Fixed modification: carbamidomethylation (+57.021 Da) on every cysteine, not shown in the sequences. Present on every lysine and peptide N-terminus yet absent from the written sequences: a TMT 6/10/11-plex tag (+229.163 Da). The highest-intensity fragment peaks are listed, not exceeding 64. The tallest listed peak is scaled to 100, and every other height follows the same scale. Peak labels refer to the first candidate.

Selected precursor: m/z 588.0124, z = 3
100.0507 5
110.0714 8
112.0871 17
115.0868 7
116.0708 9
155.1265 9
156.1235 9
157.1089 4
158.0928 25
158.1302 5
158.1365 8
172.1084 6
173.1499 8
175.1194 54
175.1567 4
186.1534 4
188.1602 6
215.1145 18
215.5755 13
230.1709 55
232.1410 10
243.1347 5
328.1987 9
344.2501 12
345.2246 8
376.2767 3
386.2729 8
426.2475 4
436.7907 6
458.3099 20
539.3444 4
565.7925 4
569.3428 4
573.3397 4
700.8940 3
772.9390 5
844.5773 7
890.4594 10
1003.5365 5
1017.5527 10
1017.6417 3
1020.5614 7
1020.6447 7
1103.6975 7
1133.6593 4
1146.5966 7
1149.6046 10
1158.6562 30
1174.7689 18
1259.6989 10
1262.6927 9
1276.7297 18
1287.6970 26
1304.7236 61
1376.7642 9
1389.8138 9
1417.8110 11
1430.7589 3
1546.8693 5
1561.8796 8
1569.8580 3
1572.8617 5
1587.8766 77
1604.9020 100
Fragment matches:
175.12: y1
232.14: y2
345.22: y3
458.31: y4
890.46: y8
1376.76: y10
386.27: b1
436.79: b3 2+
1304.72: b7
1417.81: b8
157.11: y1-H2O
158.09: y1-NH3
215.11: y2-NH3
328.20: y3-NH3
569.34: y5-H2O
1158.66: b6-NH3
1287.70: b7-NH3
700.89: b8-NH3 2+
844.58: a3
1276.73: a7
1389.81: a8
112.09: immonium R-NH3
230.17: whole tag
Shortlist:
1. RKESTDEILGR	99%
Mods: only the fixed ones
Cleavages seen: 6 of 10
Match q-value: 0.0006
Precursor neutral mass: 1761.015 Da
Order not shown by the fragments: K2-E3, S4-E7

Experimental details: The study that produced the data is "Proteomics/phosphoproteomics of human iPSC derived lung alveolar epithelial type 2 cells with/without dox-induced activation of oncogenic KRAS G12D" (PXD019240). The analysed material came from Homo sapiens. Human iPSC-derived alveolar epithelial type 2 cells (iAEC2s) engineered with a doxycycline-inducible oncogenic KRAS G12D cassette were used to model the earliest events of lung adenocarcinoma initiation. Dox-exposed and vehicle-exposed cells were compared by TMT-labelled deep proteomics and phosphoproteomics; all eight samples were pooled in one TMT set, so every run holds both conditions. Conditions of this sample: strain: iPSC line with NKX2-1 GFP and SFTPC tdTomato reporters; material: iPSC-derived alveolar epithelial type 2 cells; genotype: doxycycline-inducible KRAS G12D in AAVS1; extract: whole proteome; tmt mix: doxycycline vs vehicle. Protease used: trypsin. These spectra were measured on Q Exactive HF-X. Multiply charged fragments may be listed at their singly charged m/z, since the data were charge-deconvoluted.